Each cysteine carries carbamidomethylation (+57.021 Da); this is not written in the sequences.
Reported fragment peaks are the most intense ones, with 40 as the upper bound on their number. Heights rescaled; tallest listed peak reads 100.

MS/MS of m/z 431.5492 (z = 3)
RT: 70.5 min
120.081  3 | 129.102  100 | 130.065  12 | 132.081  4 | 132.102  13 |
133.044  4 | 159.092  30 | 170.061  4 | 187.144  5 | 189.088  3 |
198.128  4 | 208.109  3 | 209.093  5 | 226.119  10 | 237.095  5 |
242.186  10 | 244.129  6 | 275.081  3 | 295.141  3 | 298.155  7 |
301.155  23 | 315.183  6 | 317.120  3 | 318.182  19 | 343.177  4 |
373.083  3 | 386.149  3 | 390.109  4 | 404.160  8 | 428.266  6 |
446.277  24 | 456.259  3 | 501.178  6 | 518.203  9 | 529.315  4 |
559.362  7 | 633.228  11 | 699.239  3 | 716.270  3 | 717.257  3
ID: DKCNDTIKWL, probability 99%
Mods: only the fixed ones
Theoretical neutral mass: 1291.6231 Da
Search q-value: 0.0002
Measured neutral mass: 1291.626 Da
Stretches of unproven order: D1-K2
Explained peaks: 132.102 = y1, 133.044 = immonium C(cam), 159.092 = immonium W, 226.119 = b2-H2O, 242.186 = int. IK, 244.129 = b2, 275.081 = int. CN, 315.183 = int. KW, 317.120 = b5++, 318.182 = y2, 386.149 = b3-H2O, 390.109 = int. CND, 404.160 = b3, 428.266 = y3-H2O, 446.277 = y3, 501.178 = b4-NH3, 518.203 = b4, 529.315 = int. TIKW, 559.362 = y4, 633.228 = b5, 716.270 = b6-H2O, 717.257 = b6-NH3

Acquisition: Organism: Trichoplusia ni. Complexes overexpressed in High Five cells, purified by HisTrap and size-exclusion chromatography; in-solution urea denaturation, DTT/IAA, digestion with trypsin, LysC or AspN (semi-specific N-terminal search); Orbitrap Exploris 480. Sample conditions: strain: High Five cells; material: purified recombinant human UBR4/KCMF1/CALM1 complex with copurified insect proteins; extract: HisTrap affinity and size-exclusion purification. Digestion of the proteins employed Asp-N. Spectra from Orbitrap Exploris 480, fragmentation method HCD.